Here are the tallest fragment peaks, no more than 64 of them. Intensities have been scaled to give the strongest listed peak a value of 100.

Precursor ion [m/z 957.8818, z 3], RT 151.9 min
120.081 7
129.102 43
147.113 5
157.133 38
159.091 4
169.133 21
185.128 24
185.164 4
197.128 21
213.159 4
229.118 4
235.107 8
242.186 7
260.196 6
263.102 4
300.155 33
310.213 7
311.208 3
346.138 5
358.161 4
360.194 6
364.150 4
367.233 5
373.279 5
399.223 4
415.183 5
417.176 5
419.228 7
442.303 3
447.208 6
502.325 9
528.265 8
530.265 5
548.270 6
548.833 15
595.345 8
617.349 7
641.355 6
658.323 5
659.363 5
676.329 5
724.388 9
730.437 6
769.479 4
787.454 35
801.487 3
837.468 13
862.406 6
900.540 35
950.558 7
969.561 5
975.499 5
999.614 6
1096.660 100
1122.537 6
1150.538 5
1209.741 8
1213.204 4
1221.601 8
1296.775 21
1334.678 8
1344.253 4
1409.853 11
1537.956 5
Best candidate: ALDFTQWLM[Oxidation]VLKISLPVIGLDELLK
Estimated confidence: high
Runners-up: nothing close
Mods: oxidation on M9 | Elemental formula: C136H223N29O36S | Theoretical neutral mass: 2870.6231 Da | Mass error: +0.2 ppm | Bond coverage: 23 of 24 | Protein: Sarcoplasmic/endoplasmic reticulum calcium ATPase 1 (Atp2a1, Q8R429) | Taxon: Mus musculus | Measured neutral mass: 2870.624 Da | Order taken from the database: A1-L2
Peak labels: 1096.660 -> y(10); 129.102 -> y(1)-18; 157.133 -> a(2); 900.540 -> y(8); 787.454 -> y(7); 300.155 -> b(3); 185.128 -> b(2); 197.128 -> PV internal; 169.133 -> PV-28 internal; 1296.775 -> y(12); 548.833 -> y(10)^2; 1409.853 -> y(13); 502.325 -> y(4); 1209.741 -> y(11); 1334.678 -> b(11); 1221.601 -> b(10); 595.345 -> PVIGLD internal; 235.107 -> DF-28 internal; 242.186 -> y(2)-18; 310.213 -> LPV internal; 120.081 -> imm F; 617.349 -> y(5); 862.406 -> b(7); 730.437 -> y(6); 260.196 -> y(2); 999.614 -> y(9); 447.208 -> WLM[Oxidation] internal; 548.270 -> b(5); 360.194 -> LM[Oxidation]V internal; 1122.537 -> b(9); 346.138 -> DFT-18 internal; 147.113 -> y(1); 373.279 -> y(3); 1537.956 -> y(14); 415.183 -> GLDE internal; 530.265 -> b(5)-18; 676.329 -> b(6); 975.499 -> b(8); 367.233 -> PVIG internal; 658.323 -> b(6)-18; 229.118 -> LD internal; 399.223 -> IGLD internal; 185.164 -> VL-28 internal; 263.102 -> DF internal; 159.091 -> imm W; 769.479 -> y(14)^2; 358.161 -> LDE internal; 364.150 -> DFT internal; 1213.204 -> y(21)^2; 1344.253 -> y(23)^2; 213.159 -> VL internal; 442.303 -> LKIS internal

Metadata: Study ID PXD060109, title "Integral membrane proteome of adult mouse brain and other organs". The sample comes from Mus musculus. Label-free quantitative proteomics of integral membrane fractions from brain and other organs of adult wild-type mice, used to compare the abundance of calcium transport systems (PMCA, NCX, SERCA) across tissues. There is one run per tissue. Sample details: genotype: wild type; material: skeletal muscle; extract: integral membrane fraction (carbonate-extracted); time: adult. Peptides were generated by digestion with trypsin.